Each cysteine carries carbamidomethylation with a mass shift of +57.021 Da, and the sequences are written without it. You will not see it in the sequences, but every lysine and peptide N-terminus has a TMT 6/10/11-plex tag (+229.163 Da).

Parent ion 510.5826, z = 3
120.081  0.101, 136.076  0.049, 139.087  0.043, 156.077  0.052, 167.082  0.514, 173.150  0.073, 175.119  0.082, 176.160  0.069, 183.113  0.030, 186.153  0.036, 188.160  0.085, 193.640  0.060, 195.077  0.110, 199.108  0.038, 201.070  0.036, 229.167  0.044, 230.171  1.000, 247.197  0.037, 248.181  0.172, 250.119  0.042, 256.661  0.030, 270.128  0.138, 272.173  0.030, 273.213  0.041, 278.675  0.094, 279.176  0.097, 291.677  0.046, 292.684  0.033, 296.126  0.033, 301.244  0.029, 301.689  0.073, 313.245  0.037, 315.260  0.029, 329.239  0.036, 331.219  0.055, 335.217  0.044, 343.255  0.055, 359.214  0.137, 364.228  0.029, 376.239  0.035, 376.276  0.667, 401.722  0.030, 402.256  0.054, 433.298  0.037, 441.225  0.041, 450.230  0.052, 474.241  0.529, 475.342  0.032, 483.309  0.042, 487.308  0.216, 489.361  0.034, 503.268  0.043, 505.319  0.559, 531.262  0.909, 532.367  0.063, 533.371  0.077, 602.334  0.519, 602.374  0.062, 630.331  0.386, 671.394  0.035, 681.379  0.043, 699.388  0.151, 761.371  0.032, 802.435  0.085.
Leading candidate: EDGVMS[+79.9663]PEK - almost certain, 99%
Modifications: phosphorylation on S6; Mass error: +0.6 ppm; Backbone bonds with an ion: 8 of 8; Protein: Reticulon-4 (Rtn4, Q99P72); Protein's organism: Mus musculus; Observed mass: 1528.726 Da; Order not fixed by the main ion series: none
Annotated peaks: 376.276 y1 +K, 505.319 y2 +E, 602.374 y3 +P, 301.689 y3^2, 359.214 b1 +E, 474.241 b2 +D, 531.262 b3 +G, 630.331 b4 +V, 761.371 b5 +M, 487.308 y2-H2O, 292.684 y3-H2O^2, 671.394 y4-H3PO4, 802.435 y5-H3PO4, 401.722 y5-H3PO4^2, 331.219 a1, 503.268 a3, 602.334 a4, 230.171 whole tag

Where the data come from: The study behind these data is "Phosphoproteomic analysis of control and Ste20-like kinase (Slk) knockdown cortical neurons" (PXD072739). Sample organism: Mus musculus. Sample details: material: cultured cortical neurons; time: 14-15 days in vitro; medium: Basal Medium Eagle with B-27, FBS, glucose, L-glutamine; extract: phosphopeptide enrichment; mixed conditions: control vector (channels 126-128C) and Slk knockdown shRNA (channels 129N-131). Digestion was done with trypsin. Fragmentation: HCD; instrument: Q Exactive.